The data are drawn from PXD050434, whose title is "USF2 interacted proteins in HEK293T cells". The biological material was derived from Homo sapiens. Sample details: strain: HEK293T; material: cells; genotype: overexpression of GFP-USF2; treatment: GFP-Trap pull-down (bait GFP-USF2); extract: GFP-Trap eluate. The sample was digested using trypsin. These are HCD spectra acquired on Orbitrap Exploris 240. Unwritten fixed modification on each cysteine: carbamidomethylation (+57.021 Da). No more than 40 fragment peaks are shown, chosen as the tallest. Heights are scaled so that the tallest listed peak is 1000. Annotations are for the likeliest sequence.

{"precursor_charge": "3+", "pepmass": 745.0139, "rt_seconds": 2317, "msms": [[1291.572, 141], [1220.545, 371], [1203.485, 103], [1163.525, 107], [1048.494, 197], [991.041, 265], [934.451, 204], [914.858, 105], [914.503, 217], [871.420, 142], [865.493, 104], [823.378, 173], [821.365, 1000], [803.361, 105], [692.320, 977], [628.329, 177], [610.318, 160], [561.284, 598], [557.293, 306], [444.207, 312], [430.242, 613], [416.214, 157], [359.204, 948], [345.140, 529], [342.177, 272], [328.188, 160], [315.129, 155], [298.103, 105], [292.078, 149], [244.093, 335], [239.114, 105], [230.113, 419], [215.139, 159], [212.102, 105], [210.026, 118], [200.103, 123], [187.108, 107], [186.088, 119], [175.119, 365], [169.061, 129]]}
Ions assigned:
y7+: 821.365
y6+: 692.320
y3+: 359.204
y4+: 430.242
y5+: 561.284
b3+: 345.140
b2+: 230.113
y11+: 1220.545
y1+: 175.119
internal QD: 244.093
b4+: 444.207
b5+: 557.293
y3-NH3+: 342.177
y8+: 934.451
y9+: 1048.494
b6+: 628.329
b6-H2O+: 610.318
internal DVL: 328.188
a4+: 416.214
internal AQD: 315.129
b8+: 871.420
y12+: 1291.572
internal AQ: 200.103
y10+: 1163.525
b2-H2O+: 212.102
y15++: 803.361
Peptide call: TQDVLAQDAAGDNLEMMAPSR
Certainty: 0.99
Other contenders: none
Mods: none; Molecular formula: C90H149N27O35S2; Monoisotopic mass: 2232.0151 Da; Precursor mass error: +2.1 ppm; Share of listed intensity explained: 82%; Cleavages seen: 17 of 20; Protein match: Centrosomal protein of 131 kDa (CEP131, Q9UPN4); Order taken from the database: T1-Q2, Q7-D8, P19-S20